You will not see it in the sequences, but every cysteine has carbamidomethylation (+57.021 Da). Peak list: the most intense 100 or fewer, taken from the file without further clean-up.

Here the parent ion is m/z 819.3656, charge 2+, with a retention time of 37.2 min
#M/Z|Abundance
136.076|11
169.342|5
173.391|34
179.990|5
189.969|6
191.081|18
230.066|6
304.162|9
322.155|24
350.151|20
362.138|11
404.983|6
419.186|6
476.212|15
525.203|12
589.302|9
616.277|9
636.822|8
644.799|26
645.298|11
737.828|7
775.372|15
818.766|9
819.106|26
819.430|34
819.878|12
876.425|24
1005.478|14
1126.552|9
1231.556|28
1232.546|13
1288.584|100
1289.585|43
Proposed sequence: YWGPEETWLGDER
Estimated confidence: 99%
Not ruled out: n/a
Calculated monoisotopic mass: 1636.7158 Da
Bonds covered: 10 of 12
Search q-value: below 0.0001
From protein: Catalase-peroxidase (katG, A0A0D8FQQ1)
Organism: Ferrimicrobium acidiphilum
Observed mass: 1636.717 Da
Order not fixed by the main ion series: P4-E5, E12-R13
Interpreted peaks: 1288.584 y11; 1289.585 y11 isotope; 1231.556 y10; 644.799 y11(2+); 322.155 a2; 876.425 y7; 350.151 b2; 476.212 y4; 775.372 y6; 1005.478 y8; 136.076 immonium Y; 645.298 y11(2+) isotope; 304.162 y2; 589.302 y5; 616.277 y10(2+); 737.828 y12(2+); 419.186 y3

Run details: Species of origin: Ferrimicrobium acidiphilum DSM 19497. Cells lysed in 1% SDS with sonication, reduced with TCEP, alkylated with iodoacetamide, chloroform-methanol precipitated, trypsin digested, SepPak cleaned, basic reverse phase fractionated into 12 fractions; nano C18 LC on Orbitrap Fusion, DDA HCD. Experimental condition: run type: fraction series; strain: DSM 19497; material: cells; fraction: basic reverse phase fraction 07. For digestion, trypsin was used. Spectra were acquired by HCD fragmentation; the instrument was Orbitrap Fusion.